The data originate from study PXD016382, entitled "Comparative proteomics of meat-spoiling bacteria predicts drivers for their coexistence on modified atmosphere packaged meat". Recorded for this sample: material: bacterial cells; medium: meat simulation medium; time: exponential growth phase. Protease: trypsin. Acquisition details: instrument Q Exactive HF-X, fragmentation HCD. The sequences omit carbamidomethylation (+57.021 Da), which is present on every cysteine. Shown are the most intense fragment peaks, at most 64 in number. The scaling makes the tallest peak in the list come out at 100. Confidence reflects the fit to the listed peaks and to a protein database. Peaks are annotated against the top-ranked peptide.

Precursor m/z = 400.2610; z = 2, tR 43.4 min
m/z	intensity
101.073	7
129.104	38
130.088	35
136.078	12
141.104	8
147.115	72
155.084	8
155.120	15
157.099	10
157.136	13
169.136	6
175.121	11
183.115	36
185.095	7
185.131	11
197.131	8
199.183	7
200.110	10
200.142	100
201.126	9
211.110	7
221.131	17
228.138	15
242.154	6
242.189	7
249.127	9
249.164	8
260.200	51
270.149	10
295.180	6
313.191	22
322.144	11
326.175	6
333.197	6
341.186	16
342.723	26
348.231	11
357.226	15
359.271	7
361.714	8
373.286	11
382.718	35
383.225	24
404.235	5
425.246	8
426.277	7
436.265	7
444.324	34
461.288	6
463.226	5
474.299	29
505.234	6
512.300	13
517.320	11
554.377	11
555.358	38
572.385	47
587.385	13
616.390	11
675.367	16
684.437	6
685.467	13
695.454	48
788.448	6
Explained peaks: imm Q 101.073; y1-H2O 129.104; y1-NH3 130.088; y1 147.115; a2 200.142; b2-NH3 211.110; b2 228.138; y2-H2O 242.189; y2 260.200; internal-LQA 313.191; y3 373.286; internal-LQAI 426.277; y4 444.324; y5-NH3 555.358; y5 572.385; y6 685.467
Likeliest peptide: NLQAILK - secure, 99%
Modifications: none | Chemical formula: C36H66N10O10 | Calculated mass: 798.4963 Da | Precursor error: +13.9 ppm | Explained intensity: 46% | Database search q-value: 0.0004 | Protein match: S41 family peptidase (RAK27_17835, A0AAW9JUJ5) | Taxon: Carnobacterium maltaromaticum | Precursor neutral mass: 798.507 Da